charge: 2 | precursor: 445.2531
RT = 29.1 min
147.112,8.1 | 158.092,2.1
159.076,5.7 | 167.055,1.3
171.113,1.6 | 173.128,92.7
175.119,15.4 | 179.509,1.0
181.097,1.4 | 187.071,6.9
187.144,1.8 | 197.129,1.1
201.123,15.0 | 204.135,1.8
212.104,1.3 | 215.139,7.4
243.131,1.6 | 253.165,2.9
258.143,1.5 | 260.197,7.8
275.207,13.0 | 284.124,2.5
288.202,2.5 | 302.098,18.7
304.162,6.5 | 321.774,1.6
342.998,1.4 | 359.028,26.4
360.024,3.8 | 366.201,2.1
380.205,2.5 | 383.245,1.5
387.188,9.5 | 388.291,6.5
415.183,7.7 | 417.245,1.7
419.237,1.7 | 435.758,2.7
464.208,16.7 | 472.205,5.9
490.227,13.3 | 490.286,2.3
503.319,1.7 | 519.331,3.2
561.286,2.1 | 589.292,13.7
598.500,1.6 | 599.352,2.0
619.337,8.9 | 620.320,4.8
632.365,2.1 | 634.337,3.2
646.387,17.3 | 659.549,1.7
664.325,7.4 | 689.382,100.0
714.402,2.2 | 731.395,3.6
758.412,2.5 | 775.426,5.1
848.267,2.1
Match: SIGEDIKK
Assignment confidence: very high
Other candidates: none
Molecular formula: C38H68N10O14
Calculated mass: 888.4916 Da
Explained intensity: 57%
Bond coverage: 6 of 7
Neutral mass: 888.492 Da
Order not shown by the fragments: S1-I2
Peak identities: 147.112 is y1 | 275.207 is y2 | 388.291 is y3 | 503.319 is y4 | 632.365 is y5 | 689.382 is y6 | 201.123 is b2 | 258.143 is b3 | 387.188 is b4 | 173.128 is a2 | 159.076 is int GE-CO | 171.113 is int IG | 187.071 is int GE | 302.098 is int GED | 415.183 is int IGED

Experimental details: Organism of origin: Arabidopsis thaliana. The enzyme used for digestion was trypsin.